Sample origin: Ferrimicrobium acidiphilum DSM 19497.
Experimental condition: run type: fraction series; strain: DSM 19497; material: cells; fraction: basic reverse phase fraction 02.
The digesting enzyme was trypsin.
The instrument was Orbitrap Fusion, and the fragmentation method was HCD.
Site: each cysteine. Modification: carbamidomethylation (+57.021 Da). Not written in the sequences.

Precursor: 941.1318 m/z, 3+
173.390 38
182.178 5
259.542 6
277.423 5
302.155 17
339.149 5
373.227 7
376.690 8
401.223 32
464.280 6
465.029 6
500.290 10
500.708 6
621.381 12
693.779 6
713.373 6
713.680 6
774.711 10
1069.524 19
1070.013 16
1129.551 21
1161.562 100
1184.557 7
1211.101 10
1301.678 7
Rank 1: AMVVVPSPM(+15.99)GGDYTVYSSTQ(+0.98)IPHVLR
Confidence: tentative
Runners-up: none close
Precursor neutral mass: 2820.374 Da
Ions assigned:
b3 302.16
a4 373.23
b4 401.22
b5 500.29
y5 621.38
y19 2+ 1069.52
y21 2+ 1161.56
y22 2+ 1211.10
y11 1301.68